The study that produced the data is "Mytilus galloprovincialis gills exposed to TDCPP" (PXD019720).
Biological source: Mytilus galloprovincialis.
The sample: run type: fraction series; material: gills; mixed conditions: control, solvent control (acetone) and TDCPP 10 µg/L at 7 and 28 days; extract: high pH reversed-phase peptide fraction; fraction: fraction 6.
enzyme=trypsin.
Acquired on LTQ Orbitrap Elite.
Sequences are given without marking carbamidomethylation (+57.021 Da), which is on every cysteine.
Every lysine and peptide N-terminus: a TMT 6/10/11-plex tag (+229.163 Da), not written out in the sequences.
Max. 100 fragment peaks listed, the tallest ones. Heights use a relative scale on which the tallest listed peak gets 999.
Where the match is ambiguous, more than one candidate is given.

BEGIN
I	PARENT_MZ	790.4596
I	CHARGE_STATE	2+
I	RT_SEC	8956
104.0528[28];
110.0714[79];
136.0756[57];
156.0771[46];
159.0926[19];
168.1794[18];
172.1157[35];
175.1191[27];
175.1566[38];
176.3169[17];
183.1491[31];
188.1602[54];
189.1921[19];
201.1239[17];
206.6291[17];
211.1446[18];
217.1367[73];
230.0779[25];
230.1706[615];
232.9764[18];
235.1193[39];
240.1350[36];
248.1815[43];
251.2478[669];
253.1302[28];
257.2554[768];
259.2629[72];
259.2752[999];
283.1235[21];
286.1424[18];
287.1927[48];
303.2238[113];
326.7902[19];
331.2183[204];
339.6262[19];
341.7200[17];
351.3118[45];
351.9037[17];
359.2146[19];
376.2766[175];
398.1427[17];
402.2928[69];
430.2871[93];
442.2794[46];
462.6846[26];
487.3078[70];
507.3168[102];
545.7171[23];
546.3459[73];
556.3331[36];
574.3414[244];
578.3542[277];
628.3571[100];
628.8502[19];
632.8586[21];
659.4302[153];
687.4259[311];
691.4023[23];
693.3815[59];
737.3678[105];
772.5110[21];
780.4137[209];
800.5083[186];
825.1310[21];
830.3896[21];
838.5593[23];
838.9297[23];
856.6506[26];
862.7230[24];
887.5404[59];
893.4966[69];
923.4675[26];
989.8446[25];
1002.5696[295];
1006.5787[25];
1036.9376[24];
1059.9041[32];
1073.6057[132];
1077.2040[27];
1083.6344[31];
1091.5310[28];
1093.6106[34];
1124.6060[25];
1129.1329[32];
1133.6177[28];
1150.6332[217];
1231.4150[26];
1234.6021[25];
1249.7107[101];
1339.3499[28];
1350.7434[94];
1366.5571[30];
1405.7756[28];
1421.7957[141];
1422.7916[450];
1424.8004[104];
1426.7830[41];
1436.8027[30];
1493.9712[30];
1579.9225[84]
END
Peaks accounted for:
230.1706  intact tag
687.4259  b5
1002.5696  b8
578.3542  y3
574.3414  b4
1150.6332  y9
780.4137  y5
331.2183  b1
800.5083  b6
376.2766  y1
659.4302  a5
1073.6057  b9
303.2238  a1
507.3168  y2
1249.7107  y10
430.2871  b2
1579.9225  parent
546.3459  a4
487.3078  b3
402.2928  a2
893.4966  y6
693.3815  y4
887.5404  b7
556.3331  b4-H2O
1093.6106  y8
104.0528  immonium M
1133.6177  y9-NH3
1006.5787  y7
772.5110  a6
Suggested sequence: TVGSLISDAMK - very strong, 99%
Mods: only the fixed ones | Chemical formula: C63[13C]8H124N14[15N]2O21S | Matched intensity: 44% | Bond coverage: 10 of 10 | Protein match: Chaperonin GroEL (MGAL_10B065034, A0A8B6GSX9) | Location: 179-189 | Neutral mass: 1578.905 Da | Order taken from the database: none